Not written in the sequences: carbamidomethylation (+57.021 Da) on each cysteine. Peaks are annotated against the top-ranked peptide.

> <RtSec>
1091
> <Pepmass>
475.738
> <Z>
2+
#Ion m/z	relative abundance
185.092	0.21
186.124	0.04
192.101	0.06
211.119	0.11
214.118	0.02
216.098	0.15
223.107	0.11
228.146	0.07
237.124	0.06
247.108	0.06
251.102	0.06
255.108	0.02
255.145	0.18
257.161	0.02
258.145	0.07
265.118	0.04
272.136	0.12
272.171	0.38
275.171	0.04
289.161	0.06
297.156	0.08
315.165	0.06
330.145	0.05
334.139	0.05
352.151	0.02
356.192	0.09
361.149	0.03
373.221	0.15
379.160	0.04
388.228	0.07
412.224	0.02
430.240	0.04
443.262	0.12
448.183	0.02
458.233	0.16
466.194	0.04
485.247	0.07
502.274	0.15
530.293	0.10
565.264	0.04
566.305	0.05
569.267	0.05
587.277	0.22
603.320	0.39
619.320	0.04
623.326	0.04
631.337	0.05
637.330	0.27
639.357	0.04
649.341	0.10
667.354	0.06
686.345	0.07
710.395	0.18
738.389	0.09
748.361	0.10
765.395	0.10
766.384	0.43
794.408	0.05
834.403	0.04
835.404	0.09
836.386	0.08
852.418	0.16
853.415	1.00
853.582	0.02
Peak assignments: 185.092 is b(2); 186.124 is internal-NV-CO; 214.118 is internal-NV; 216.098 is internal-TN; 223.107 is internal-SY-CO; 237.124 is internal-YT-CO; 247.108 is internal-YT-H2O; 251.102 is internal-SY; 265.118 is internal-YT; 272.136 is y(2)-NH3; 289.161 is y(2); 297.156 is internal-TNV-H2O; 315.165 is internal-TNV; 330.145 is b(3)-H2O; 334.139 is internal-SYT-H2O; 352.151 is internal-SYT; 361.149 is internal-YTN-H2O; 379.160 is internal-YTN; 388.228 is y(3); 466.194 is internal-SYTN; 485.247 is y(4)-NH3; 502.274 is y(4); 603.320 is y(5); 766.384 is y(6); 835.404 is y(7)-H2O; 836.386 is y(7)-NH3; 853.415 is y(7)
Ranked matches:
1. PSYTNVNR [99%]
Monoisotopic mass: 949.4617 Da; Matched intensity: 51%; Cleavages seen: 6 of 7; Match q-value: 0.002

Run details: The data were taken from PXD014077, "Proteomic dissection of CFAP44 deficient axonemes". Sampled organism(s): Leishmania mexicana MHOM/GT/2001/U1103. Sample conditions: strain: MHOM/GT/2001/U1103 Cas9 T7; material: flagellar skeletons (axonemes) of promastigotes; genotype: parental (Cas9 T7); extract: detergent- and salt-insoluble flagellar skeleton fraction. Protein cleavage by trypsin. Data were collected with HCD fragmentation on Q Exactive.